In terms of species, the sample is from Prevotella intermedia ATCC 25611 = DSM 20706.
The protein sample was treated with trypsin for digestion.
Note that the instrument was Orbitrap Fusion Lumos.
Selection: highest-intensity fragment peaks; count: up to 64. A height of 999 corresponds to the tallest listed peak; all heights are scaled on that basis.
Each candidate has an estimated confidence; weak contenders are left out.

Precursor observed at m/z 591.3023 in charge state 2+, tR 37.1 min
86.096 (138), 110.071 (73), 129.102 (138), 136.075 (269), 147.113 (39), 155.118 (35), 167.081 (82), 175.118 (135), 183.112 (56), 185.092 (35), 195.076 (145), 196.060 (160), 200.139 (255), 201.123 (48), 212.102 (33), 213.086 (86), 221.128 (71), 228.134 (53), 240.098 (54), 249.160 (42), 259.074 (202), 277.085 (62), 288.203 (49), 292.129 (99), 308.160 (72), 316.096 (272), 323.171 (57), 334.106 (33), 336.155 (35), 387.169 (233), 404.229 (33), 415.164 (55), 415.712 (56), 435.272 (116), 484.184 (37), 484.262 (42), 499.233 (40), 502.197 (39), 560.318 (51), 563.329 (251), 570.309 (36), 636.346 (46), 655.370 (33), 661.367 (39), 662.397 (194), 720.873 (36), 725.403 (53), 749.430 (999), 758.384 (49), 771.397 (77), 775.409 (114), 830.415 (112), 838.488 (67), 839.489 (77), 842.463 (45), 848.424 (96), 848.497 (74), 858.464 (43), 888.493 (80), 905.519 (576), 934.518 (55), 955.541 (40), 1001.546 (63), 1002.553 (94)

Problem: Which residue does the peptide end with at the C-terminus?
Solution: R, arginine.

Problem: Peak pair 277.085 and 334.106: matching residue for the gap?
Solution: The residue mass of glycine (G) is 57.021, which matches the gap of 57.021.

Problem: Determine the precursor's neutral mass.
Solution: First m/z − 1.00728, then × 2: 1180.590 Da.

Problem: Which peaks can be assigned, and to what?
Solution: 175.118 (y1), 288.203 (y2), 435.272 (y3), 563.329 (y4), 662.397 (y5), 749.430 (y6), 848.497 (y7), 905.519 (y8), 277.085 (b2), 334.106 (b3), 888.493 (y8-NH3), 213.086 (b2-CH4SO), 259.074 (b2-H2O), 316.096 (b3-H2O), 415.164 (b4-H2O), 502.197 (b5-H2O), 200.139 (VQ-CO internal), 228.134 (VQ internal), 86.096 (imm L/I)

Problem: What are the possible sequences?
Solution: EM[+15.9949]GVSVQFIR (99%)
Likely also present: AGYLNTGVWAK (2+), giving 147.113 (y1), 292.129 (b3), 404.229 (y3), 560.318 (y5), 661.367 (y6), 775.409 (y7)